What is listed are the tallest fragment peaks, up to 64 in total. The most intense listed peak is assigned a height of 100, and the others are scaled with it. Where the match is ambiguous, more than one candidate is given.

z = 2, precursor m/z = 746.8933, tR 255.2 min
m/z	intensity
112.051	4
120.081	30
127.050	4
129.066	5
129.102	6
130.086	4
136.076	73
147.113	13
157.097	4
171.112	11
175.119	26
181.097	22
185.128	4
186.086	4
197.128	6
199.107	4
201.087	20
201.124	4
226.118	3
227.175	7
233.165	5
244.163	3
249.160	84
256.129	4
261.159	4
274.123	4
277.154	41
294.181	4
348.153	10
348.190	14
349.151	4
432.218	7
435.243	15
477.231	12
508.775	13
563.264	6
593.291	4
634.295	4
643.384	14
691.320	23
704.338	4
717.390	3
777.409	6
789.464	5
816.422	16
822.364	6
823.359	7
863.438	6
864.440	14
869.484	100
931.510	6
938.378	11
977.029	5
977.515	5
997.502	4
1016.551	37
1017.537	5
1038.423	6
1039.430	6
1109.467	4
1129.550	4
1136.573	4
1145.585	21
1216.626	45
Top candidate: YIAEFPELQNLR (0.99)
Mods: none; Elemental formula: C69H105N17O20; Intensity explained: 65%; Bonds covered: 6 of 11; Protein: Hydroxymethylglutaryl-CoA synthase (TRIADDRAFT_27878, B3S1Q3); Location: 281-292; Measured neutral mass: 1491.772 Da
Assigned peaks: 869.484 is y7, 249.160 is a2, 136.076 is imm. Y, 1216.626 is y10, 277.154 is b2, 1016.551 is y8, 120.081 is imm. F, 175.119 is y1, 1145.585 is y9, 201.087 is internal-AE, 435.243 is y7^2, 348.190 is b3, 643.384 is y5, 508.775 is y8^2, 477.231 is b4, 348.153 is internal-AEF, 185.128 is internal-IA

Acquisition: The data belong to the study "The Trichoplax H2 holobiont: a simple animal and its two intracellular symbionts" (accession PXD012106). The sample under study is from Trichoplax sp. H2. The sample: material: whole animals. The proteins underwent trypsin digestion. Spectra were recorded on Q Exactive using HCD fragmentation.